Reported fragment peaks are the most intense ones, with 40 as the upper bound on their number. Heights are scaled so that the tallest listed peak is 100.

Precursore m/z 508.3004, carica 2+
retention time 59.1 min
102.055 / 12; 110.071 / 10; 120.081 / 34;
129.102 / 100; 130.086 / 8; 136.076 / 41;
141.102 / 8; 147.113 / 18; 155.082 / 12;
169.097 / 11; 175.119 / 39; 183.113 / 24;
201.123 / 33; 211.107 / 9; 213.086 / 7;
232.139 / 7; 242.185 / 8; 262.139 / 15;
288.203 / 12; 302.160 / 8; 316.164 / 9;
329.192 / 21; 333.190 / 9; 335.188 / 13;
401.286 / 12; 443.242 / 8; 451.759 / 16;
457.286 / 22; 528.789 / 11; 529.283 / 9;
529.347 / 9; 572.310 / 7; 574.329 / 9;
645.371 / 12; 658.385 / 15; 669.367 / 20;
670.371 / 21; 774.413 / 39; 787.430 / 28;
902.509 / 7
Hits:
* LKEALQWK (confidence 99%)
PTMs: none
Calculated mass: 1014.5862 Da
Bonds covered: 6 of 7
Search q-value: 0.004
Measured neutral mass: 1014.586 Da
Order not shown by the fragments: L5-Q6
Annotated peaks: y1 (147.11), y2 (333.19), y4 (574.33), y5 (645.37), y6 (774.41), y7 (902.51), y7++ (451.76), b2 (242.19), y1-H2O (129.10), y1-NH3 (130.09), y2-NH3 (316.16), y7-NH3++ (443.24), imm E (102.06)
Apparently also in the isolation window: YPGM(+15.99)PAFAPDKPGR, charge 3, m/z 507.25; its peaks: y1 (175.12), y2 (232.14), y3 (329.19), y4 (457.29), y5 (572.31), y6 (669.37)

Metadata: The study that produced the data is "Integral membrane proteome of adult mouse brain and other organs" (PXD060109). Taxon: Mus musculus. The sample: genotype: wild type; material: lung; extract: integral membrane fraction (carbonate-extracted); time: adult. enzyme=trypsin.